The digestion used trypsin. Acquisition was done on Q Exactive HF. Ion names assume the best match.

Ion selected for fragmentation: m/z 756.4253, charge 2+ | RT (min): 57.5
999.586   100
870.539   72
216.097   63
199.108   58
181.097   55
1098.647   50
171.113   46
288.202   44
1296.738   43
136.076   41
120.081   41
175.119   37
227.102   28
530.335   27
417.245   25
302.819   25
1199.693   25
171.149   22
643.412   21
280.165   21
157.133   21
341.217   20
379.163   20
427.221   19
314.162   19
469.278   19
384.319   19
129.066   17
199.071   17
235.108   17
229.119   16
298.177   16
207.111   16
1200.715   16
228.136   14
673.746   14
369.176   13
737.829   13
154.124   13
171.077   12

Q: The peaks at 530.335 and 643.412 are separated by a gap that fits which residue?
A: The residue mass of leucine or isoleucine (L/I) is 113.084, which matches the gap of 113.077.

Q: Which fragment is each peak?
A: 171.113 is PT-CO internal; 175.119 is y(1); 181.097 is PT-H2O internal; 199.071 is b(2)-NH3; 199.108 is PT internal; 216.097 is b(2); 228.136 is LN internal; 229.119 is VE internal; 280.165 is PTV-H2O internal; 288.202 is y(2); 298.177 is PTV internal; 341.217 is LNL internal; 417.245 is y(3); 427.221 is PTVE internal; 530.335 is y(4); 643.412 is y(5); 870.539 is y(7); 999.586 is y(8); 1098.647 is y(9); 1199.693 is y(10); 1296.738 is y(11)

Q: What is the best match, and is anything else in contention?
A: TNPTVELNLLELR (99%)

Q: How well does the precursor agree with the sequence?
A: Error in ppm: +0.4 (calculated m/z 756.4250).

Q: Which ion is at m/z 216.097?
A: m/z 216.097 corresponds to b(2), i.e. the first 2 residues (TN), charge 1+.

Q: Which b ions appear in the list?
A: b2.

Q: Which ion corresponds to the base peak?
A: The peak at m/z 999.586 comes from y(8), that is, the last 8 residues (ELNLLELR), charge 1+.